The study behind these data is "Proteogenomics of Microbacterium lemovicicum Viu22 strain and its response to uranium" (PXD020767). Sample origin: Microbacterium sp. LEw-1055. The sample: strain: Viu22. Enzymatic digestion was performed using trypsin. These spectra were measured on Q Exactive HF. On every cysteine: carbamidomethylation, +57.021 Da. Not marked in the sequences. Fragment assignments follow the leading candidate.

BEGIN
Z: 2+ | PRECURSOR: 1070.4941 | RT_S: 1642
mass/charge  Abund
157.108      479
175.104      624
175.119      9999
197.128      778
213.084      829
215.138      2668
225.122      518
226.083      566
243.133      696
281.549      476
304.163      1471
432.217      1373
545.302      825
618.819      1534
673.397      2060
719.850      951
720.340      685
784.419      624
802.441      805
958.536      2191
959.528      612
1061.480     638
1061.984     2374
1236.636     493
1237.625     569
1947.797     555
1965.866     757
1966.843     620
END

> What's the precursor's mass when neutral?
The m/z less the proton mass (1.00728), all multiplied by 2, is 2138.974 Da.

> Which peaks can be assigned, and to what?
175.12 = y1 +R | 304.16 = y2 +E | 432.22 = y3 +Q | 545.30 = y4 +L | 673.40 = y5 +K | 802.44 = y6 +E | 958.54 = y7 +R | 1236.64 = y9 +YD | 618.82 = y9^2 | 719.85 = y11^2 +SD | 243.13 = b2 +EI | 1965.87 = b16 | 157.11 = y1-18 | 784.42 = y6-18 | 225.12 = b2-18 | 215.14 = a2 | 1061.48 = parent-18^2 | 1061.98 = parent-17^2

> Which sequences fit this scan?
EIENTDSDYDREKLQER
Match confidence: near certain, 99%

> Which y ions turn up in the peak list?
y1, y2, y3, y4, y5, y6, y7, y9 and y11.

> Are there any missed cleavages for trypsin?
Missed cleavage count: 2; located after R11 and K13.